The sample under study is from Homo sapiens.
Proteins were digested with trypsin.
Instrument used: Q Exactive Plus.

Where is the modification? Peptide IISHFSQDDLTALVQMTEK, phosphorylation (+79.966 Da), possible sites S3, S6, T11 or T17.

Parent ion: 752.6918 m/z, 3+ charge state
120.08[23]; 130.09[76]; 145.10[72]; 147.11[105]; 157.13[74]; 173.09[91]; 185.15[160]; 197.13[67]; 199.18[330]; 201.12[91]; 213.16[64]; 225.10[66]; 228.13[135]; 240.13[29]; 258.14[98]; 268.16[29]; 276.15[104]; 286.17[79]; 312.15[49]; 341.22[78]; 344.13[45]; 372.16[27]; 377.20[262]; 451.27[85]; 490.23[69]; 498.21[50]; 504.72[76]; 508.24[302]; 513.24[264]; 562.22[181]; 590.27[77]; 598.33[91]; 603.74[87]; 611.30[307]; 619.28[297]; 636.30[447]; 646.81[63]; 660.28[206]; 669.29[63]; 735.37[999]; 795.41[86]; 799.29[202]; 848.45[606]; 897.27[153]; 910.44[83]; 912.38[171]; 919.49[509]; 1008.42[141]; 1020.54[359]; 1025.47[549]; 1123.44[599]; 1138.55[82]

The peptide is IISHFS[+79.9663]QDDLTALVQMTEK; the site is S6. When tested against b(4) at 451.27 and b(5) at 598.33, the placement at S6 holds and the placement at S3 does not. The modification must be on S6, not on T11, to fit b(9)++ at 562.22, y(9) at 1020.54 and b(9) at 1123.44. The assignment to S6 agrees with y(6) at 735.37, y(7) at 848.45 and b(9) at 1123.44, while the assignment to T17 does not.

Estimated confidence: 98%
Identified fragments: imm(F) = 120.08, y(1)-NH3 = 130.09, TA-CO internal = 145.10, y(1) = 147.11, TA internal = 173.09, a(2) = 199.18, IS internal = 201.12, LV internal = 213.16, SH internal = 225.10, VQ internal = 228.13, y(2)-H2O = 258.14, LTA-H2O internal = 268.16, y(2) = 276.15, LTA internal = 286.17, LVQ internal = 341.22, SHF internal = 372.16, y(3) = 377.20, b(4) = 451.27, y(4)-H2O = 490.23, y(4) = 508.24, b(9)-H3PO4++ = 513.24, b(9)++ = 562.22, b(5) = 598.33, y(5)-NH3 = 619.28, y(5) = 636.30, b(11)-H2O++ = 660.28, b(11)++ = 669.29, y(6) = 735.37, b(7)-H3PO4 = 795.41, y(7) = 848.45, b(8)-H3PO4 = 910.44, y(8) = 919.49, b(8) = 1008.42, y(9) = 1020.54, b(9)-H3PO4 = 1025.47, b(9) = 1123.44, b(10)-H3PO4 = 1138.55